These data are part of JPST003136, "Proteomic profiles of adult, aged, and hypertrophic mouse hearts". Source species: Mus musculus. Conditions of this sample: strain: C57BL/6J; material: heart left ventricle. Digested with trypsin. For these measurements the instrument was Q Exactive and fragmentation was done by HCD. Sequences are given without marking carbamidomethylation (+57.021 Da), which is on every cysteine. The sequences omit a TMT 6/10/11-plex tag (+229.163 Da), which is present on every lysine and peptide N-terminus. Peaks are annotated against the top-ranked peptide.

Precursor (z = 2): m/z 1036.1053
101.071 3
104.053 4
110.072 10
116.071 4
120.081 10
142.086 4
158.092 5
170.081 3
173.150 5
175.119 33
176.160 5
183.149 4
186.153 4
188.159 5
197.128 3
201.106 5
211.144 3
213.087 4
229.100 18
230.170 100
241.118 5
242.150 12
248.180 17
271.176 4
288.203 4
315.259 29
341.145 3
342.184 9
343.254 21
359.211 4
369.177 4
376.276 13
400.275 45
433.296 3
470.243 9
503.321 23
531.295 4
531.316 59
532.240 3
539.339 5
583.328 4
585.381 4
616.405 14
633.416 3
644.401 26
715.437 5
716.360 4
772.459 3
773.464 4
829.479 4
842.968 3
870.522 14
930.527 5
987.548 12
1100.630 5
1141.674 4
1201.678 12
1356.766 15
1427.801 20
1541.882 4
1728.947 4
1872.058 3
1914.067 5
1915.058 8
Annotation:
imm Q: 101.07
imm M: 104.05
y1-NH3: 158.09
y1: 175.12
PM-CO internal: 201.11
PM internal: 229.10
intact tag: 230.17
LQ internal: 242.15
y2-NH3: 271.18
y2: 288.20
a1: 315.26
PML internal: 342.18
b1: 343.25
b2: 400.28
PMLQ internal: 470.24
a3: 503.32
b3: 531.32
PMLQL internal: 583.33
a4: 616.41
b4: 644.40
b5: 715.44
b6: 772.46
y6: 773.46
b7: 829.48
y7: 870.52
b8: 930.53
b9: 987.55
b10: 1100.63
y10: 1141.67
b11: 1201.68
y13: 1356.77
y14: 1427.80
y17: 1728.95
Peptide: LGMIAGGTGITPMLQLIR, secure, 99%
PTMs: only the fixed ones
Molecular formula: C89[13C]4H164N23[15N]O24S2
Theoretical neutral mass: 2070.1896 Da
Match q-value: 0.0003
Residues the ladder does not order: M13-L16